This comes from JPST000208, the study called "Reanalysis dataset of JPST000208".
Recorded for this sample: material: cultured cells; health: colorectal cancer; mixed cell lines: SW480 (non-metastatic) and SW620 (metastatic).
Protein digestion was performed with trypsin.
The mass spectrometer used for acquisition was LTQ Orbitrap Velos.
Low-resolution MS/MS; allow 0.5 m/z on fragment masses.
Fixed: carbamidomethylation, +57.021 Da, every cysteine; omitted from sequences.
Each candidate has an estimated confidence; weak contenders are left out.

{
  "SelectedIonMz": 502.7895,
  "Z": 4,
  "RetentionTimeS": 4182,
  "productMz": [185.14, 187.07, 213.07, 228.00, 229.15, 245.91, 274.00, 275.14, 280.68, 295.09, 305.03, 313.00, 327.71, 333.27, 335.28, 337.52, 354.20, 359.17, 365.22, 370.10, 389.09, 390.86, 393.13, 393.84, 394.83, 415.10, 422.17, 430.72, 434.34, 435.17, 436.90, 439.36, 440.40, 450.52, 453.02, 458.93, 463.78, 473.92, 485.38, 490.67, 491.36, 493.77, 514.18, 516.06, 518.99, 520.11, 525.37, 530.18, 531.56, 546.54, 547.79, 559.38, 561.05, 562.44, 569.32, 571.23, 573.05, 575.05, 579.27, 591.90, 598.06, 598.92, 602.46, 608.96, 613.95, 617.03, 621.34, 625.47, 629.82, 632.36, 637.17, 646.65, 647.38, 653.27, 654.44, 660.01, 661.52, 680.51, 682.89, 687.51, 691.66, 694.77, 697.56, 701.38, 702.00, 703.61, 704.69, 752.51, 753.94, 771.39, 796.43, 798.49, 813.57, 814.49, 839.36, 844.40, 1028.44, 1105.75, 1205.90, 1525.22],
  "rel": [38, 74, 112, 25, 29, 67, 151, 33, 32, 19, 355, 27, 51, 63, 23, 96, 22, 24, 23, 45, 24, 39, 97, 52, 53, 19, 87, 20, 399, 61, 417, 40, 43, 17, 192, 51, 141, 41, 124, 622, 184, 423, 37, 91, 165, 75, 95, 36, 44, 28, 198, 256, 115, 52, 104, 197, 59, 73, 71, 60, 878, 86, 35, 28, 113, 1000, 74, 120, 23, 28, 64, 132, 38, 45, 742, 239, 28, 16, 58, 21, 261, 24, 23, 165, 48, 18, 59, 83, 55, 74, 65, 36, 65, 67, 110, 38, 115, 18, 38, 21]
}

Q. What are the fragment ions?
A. 335.28 y(2) +CR, 434.34 y(6) 2+, 490.67 y(7) 2+ +L, 547.79 y(8) 2+ +L, 598.06 y(9) 2+ +T, 654.44 y(10) 2+ +L, 436.90 y(10) 3+, 646.65 y(16) 3+, 602.46 b(6), 701.38 b(7) +V, 814.49 b(8) +L, 1028.44 b(10) +TL, 571.23 b(11) 2+ +L, 463.78 y(11)-H2O 3+, 752.51 y(12)-H2O 2+, 839.36 y(14)-H2O 2+

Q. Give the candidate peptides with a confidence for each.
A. AKLSSDVLTLLIKQYCR
ID confidence: 99%

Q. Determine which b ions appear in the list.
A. b6, b7, b8, b10 and b11.